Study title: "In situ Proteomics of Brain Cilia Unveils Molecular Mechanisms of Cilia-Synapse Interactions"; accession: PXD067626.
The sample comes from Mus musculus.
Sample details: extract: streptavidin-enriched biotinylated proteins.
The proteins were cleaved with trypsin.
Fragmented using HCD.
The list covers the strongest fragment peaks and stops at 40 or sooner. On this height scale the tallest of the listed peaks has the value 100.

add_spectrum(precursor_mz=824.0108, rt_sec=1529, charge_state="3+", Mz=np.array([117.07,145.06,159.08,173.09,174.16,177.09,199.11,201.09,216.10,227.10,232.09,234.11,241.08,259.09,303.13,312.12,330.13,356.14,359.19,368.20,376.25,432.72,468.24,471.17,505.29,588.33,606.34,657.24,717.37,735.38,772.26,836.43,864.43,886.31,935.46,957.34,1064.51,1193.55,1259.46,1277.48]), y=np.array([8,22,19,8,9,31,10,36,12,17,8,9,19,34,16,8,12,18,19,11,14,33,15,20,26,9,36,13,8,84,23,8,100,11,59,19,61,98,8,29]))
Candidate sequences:
  (+304.21)-AETEEAEEPEEDGEDNASGSA | secure
Elemental formula: C91[13C]7H149N23[15N]2O49; Matched intensity: 86%; Backbone bonds with an ion: 10 of 20; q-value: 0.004; Protein: Microtubule-associated protein 1B (Map1b, P14873); Location: 943-963; Measured neutral mass: 2469.011 Da; Termini: one end was not made by the enzyme; Stretches of unproven order: P9-S18, S20-A21
Interpreted peaks:
* 117.07 = int(SG-CO)
* 145.06 = int(SG)
* 159.08 = y2-H2O
* 173.09 = int(EA-CO)
* 177.09 = y2
* 199.11 = int(EP-CO)
* 201.09 = int(EA)
* 216.10 = y3-H2O
* 227.10 = int(EP)
* 232.09 = int(SGS)
* 234.11 = y3
* 241.08 = int(EE-H2O)
* 259.09 = int(EE)
* 303.13 = y4-H2O
* 312.12 = int(EEA-H2O)
* 330.13 = int(EEA)
* 356.14 = int(EEP)
* 376.25 = b1
* 471.17 = int(PEED)
* 505.29 = b2
* 588.33 = b3-H2O
* 606.34 = b3
* 657.24 = int(PEEDGE)
* 717.37 = b4-H2O
* 735.38 = b4
* 836.43 = a5
* 864.43 = b5
* 935.46 = b6
* 1064.51 = b7
* 1193.55 = b8
* 1259.46 = y13-H2O
* 1277.48 = y13